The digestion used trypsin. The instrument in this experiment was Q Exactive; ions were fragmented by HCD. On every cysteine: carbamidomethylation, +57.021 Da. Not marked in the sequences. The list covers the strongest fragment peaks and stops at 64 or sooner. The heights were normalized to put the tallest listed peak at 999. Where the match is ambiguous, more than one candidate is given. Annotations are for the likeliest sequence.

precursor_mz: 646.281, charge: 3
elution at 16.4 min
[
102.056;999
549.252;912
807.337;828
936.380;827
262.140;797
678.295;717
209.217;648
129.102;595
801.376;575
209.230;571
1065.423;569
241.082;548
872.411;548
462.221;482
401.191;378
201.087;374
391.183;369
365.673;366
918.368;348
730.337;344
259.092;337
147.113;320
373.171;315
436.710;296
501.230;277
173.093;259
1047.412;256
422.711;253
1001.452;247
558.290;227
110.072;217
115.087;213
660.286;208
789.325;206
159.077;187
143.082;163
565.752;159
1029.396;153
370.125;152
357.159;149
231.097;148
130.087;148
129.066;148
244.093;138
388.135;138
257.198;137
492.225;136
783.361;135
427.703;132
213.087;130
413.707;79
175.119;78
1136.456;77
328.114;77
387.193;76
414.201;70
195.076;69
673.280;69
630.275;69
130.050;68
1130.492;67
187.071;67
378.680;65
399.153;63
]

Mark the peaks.
147.113 (y1), 262.140 (y2), 391.183 (y3), 462.221 (y4), 549.252 (y5), 678.295 (y6), 807.337 (y7), 936.380 (y8), 1065.423 (y9), 1136.456 (y10), 257.198 (b2), 129.102 (b2^2), 558.290 (b5), 730.337 (b7), 365.673 (b7^2), 801.376 (b8), 401.191 (b8^2), 872.411 (b9), 436.710 (b9^2), 1001.452 (b10), 501.230 (b10^2), 1130.492 (b11), 565.752 (b11^2), 630.275 (b12^2), 130.087 (y1-NH3), 373.171 (y3-H2O), 660.286 (y6-H2O), 789.325 (y7-H2O), 918.368 (y8-H2O), 1047.412 (y9-H2O), 357.159 (b7-NH3^2), 783.361 (b8-H2O), 427.703 (b9-H2O^2), 492.225 (b10-H2O^2), 115.087 (int(AA-CO)), 143.082 (int(AA)), 159.077 (int(SA)), 173.093 (int(AE-CO)), 187.071 (int(EG)), 201.087 (int(AE)), 231.097 (int(EE-CO)), 241.082 (int(EE-H2O)), 244.093 (int(GDA)), 259.092 (int(EE)), 370.125 (int(EEE-H2O)), 388.135 (int(EEE)), 102.056 (imm. E)

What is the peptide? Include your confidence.
1. KKEGDGDAAEEEESAEDK	secure